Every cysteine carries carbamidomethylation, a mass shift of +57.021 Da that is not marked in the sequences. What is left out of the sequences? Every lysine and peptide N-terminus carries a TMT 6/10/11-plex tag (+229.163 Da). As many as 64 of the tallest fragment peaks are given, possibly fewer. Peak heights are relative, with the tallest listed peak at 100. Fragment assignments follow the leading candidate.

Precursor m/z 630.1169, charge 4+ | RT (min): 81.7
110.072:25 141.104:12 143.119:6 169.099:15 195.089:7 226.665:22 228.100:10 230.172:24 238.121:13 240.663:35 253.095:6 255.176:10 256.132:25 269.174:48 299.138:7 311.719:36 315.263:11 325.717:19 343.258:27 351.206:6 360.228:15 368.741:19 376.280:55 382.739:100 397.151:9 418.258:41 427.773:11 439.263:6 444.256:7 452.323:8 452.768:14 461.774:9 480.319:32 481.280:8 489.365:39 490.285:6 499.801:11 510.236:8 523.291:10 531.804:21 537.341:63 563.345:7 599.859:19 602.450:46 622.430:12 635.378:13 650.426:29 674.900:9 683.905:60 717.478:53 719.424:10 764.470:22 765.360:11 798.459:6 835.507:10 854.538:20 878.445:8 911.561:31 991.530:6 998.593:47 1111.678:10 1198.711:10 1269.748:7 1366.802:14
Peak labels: 376.280 y(1), 489.365 y(2), 602.450 y(3), 717.478 y(4), 854.538 y(5), 427.773 y(5) 2+, 911.561 y(6), 998.593 y(7), 499.801 y(7) 2+, 1111.678 y(8), 1198.711 y(9), 599.859 y(9) 2+, 1269.748 y(10), 635.378 y(10) 2+, 1366.802 y(11), 683.905 y(11) 2+, 719.424 y(12) 2+, 798.459 y(14) 2+, 343.258 b(1), 480.319 b(2), 240.663 b(2) 2+, 537.341 b(3), 269.174 b(3) 2+, 650.426 b(4), 325.717 b(4) 2+, 764.470 b(5), 382.739 b(5) 2+, 835.507 b(6), 418.258 b(6) 2+, 461.774 b(7) 2+, 490.285 b(8) 2+, 674.900 y(11)-H2O 2+, 452.768 b(7)-H2O 2+, 481.280 b(8)-H2O 2+, 531.804 b(9)-H2O 2+, 315.263 a(1), 452.323 a(2), 622.430 a(4), 141.104 int(AP-CO), 169.099 int(AP), 195.089 int(HG), 238.121 int(PAS-H2O), 253.095 int(HD), 256.132 int(PAS), 397.151 int(SGHD), 110.072 imm H, 230.172 whole tag
Putative peptide: LHGLNASGTAPASLSGHDLIK (99%)
Modified residues: only the fixed ones; Theoretical neutral mass: 2516.4117 Da; Share of listed intensity explained: 85%; Cleavages seen: 20 of 20; Species: Desulfitobacterium hafniense; Observed mass: 2516.438 Da

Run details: The sample material stems from Desulfitobacterium hafniense DCB-2. Recorded for this sample: strain: DCB-2; material: cells; extract: OFF-Gel peptide fraction; fraction: 09. Digestion enzyme: trypsin. Instrument: Orbitrap Fusion Lumos (fragmentation by HCD).